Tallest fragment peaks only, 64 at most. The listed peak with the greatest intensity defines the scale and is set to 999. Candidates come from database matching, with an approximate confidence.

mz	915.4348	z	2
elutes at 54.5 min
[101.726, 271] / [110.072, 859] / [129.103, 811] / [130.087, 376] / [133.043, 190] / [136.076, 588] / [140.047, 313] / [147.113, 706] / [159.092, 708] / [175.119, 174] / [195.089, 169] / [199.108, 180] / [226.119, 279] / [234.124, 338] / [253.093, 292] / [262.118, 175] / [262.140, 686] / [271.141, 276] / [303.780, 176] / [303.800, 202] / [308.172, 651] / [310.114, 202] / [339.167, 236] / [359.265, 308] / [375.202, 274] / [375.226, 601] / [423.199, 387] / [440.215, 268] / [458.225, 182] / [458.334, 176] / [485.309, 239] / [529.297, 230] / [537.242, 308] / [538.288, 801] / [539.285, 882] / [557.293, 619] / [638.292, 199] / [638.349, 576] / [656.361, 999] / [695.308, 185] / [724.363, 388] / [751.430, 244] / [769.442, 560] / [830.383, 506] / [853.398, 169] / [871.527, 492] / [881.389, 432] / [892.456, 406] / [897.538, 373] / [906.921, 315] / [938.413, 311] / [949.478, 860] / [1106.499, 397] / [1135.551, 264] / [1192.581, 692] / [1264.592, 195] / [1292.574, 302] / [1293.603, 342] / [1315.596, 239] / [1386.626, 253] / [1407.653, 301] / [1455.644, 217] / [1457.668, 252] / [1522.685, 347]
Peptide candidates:
1. IGHDNTGWGPAWYLDK, probability 0.99
Mods: none; Monoisotopic mass: 1828.8533 Da; Error: +1.0 ppm; Matched intensity: 60%; Bond coverage: 13 of 15; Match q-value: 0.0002; Neutral mass: 1828.855 Da
Fragment matches: 147.113 -> y1; 262.140 -> y2; 375.226 -> y3; 538.288 -> y4; 724.363 -> y5; 892.456 -> y7; 949.478 -> y8; 1135.551 -> y9; 1192.581 -> y10; 1407.653 -> y12; 1522.685 -> y13; 830.383 -> y14^2+; 308.172 -> b3; 423.199 -> b4; 537.242 -> b5; 638.292 -> b6; 695.308 -> b7; 881.389 -> b8; 938.413 -> b9; 1106.499 -> b11; 1292.574 -> b12; 1455.644 -> b13; 129.103 -> y1-18; 130.087 -> y1-17; 853.398 -> a8; 1264.592 -> a12; 906.921 -> precursor-17^2+; 195.089 -> int GH; 226.119 -> int GPA; 253.093 -> int HD; 310.114 -> int GHD; 110.072 -> imm(H); 136.076 -> imm(Y); 159.092 -> imm(W)

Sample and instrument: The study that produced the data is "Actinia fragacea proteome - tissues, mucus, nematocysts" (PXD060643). The sample was taken from Actinia fragacea. Sample conditions: extract: SDT buffer protein extract, trypsin digest. Cleaved with trypsin. Precursors were fragmented using HCD; instrument: Q Exactive HF.